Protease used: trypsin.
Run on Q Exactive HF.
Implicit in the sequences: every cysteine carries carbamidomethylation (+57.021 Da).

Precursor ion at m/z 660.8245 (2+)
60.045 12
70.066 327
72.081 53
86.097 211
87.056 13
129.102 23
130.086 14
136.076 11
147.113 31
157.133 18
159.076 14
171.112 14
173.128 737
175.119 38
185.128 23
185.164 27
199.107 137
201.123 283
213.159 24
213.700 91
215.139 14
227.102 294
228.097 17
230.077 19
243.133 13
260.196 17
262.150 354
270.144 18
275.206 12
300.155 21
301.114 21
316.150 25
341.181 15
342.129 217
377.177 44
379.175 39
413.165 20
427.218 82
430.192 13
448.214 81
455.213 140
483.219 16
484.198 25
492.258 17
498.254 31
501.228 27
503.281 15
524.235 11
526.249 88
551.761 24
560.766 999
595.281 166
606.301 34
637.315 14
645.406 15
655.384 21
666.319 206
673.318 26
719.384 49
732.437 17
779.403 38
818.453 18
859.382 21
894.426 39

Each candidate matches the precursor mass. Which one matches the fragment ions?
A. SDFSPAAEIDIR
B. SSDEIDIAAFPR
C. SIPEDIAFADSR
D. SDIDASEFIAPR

The peptide is SIPEDIAFADSR (C).

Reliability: confident, 99%
Fragment ions: [(60.045, "a1"), (70.066, "immonium P"), (86.097, "immonium L/I"), (157.133, "IA-CO internal"), (173.128, "a2"), (175.119, "y1"), (185.128, "IA internal"), (199.107, "PE-CO internal"), (201.123, "b2"), (227.102, "PE internal"), (262.150, "y2"), (300.155, "DIA internal"), (342.129, "PED internal"), (377.177, "y3"), (427.218, "b4"), (448.214, "y4"), (455.213, "IPED internal"), (524.235, "b5-H2O"), (526.249, "PEDIA internal"), (551.761, "y10-H2O²⁺"), (560.766, "y10²⁺"), (595.281, "y5"), (637.315, "b6-H2O"), (666.319, "y6"), (673.318, "PEDIAF internal"), (779.403, "y7"), (894.426, "y8")]